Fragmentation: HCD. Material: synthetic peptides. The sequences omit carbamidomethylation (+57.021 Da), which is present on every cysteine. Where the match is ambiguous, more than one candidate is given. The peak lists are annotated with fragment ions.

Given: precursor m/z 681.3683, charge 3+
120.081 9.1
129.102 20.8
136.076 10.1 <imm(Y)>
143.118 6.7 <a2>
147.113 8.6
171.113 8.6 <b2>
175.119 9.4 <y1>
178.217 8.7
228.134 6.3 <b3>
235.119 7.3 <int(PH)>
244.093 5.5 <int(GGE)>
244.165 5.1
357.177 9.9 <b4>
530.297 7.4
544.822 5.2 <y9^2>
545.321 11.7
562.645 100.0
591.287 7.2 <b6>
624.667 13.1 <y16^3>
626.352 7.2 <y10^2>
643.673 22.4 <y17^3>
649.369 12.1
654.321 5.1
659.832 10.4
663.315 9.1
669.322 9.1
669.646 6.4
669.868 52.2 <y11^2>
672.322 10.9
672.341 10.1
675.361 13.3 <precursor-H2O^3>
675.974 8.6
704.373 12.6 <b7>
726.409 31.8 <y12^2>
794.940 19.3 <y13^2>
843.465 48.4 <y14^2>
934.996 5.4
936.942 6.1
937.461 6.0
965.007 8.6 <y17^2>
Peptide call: IGGEPHISYPPLHERALR - confident
Mods: none; Formula: C92H144N28O25; Precursor mass error: -1.3 ppm; Bonds covered: 10 of 17; Residues whose order the peaks leave open: P10-L17